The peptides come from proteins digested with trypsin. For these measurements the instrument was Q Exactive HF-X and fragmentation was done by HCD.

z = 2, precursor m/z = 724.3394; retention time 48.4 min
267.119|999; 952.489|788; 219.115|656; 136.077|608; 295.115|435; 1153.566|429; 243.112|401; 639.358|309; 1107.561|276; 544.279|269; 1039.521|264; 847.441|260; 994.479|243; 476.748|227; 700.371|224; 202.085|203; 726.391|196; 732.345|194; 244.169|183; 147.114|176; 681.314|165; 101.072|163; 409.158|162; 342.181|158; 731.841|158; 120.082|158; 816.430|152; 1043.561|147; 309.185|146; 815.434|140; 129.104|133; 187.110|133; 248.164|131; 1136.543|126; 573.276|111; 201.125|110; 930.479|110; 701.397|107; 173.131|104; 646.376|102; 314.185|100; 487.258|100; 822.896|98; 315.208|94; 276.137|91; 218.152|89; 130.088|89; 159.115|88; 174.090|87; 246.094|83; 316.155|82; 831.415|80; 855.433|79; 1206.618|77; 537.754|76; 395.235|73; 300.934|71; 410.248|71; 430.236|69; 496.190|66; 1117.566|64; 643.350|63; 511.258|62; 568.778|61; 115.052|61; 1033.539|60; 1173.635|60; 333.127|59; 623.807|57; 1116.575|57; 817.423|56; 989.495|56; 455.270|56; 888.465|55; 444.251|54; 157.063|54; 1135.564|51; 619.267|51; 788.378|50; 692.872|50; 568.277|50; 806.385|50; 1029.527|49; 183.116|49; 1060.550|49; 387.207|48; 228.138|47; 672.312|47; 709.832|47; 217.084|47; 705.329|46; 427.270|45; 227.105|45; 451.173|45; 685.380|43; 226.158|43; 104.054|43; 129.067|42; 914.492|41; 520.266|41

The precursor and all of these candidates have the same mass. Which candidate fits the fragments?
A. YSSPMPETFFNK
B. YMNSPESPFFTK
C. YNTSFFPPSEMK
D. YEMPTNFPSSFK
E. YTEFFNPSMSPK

Answer: B (YMNSPESPFFTK). Ion matches (b and y): 1 for A, 14 for B, 1 for C, 1 for D and 2 for E.

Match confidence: 0.99
Explained peaks:
imm M: 104.054
imm F: 120.082
y1-H2O: 129.104
y1-NH3: 130.088
imm Y: 136.077
y1: 147.114
int. NS-CO: 174.090
int. NS: 202.085
int. ES: 217.084
int. PE: 227.105
int. MN: 246.094
y2: 248.164
a2: 267.119
b2: 295.115
int. MNS: 333.127
y3: 395.235
b3: 409.158
y8(2+): 476.748
b4: 496.190
y9-H2O(2+): 511.258
y9(2+): 520.266
y10-H2O(2+): 568.277
y10-NH3(2+): 568.778
y5: 639.358
int. PESPFF: 705.329
y6: 726.391
y7: 855.433
y8: 952.489
y9: 1039.521
y10-H2O: 1135.564
y10-NH3: 1136.543
y10: 1153.566
Probably co-isolated: GGQVLM[Oxidation]FGVGGPDAK, charge 2, m/z 724.87; its peaks: b2 115.052, y2 218.152, b3 243.112, b4 342.181, y4 430.236, y5 487.258, y6 544.279, y7 643.350, y8 700.371, y9 847.441, y10 994.479, y11 1107.561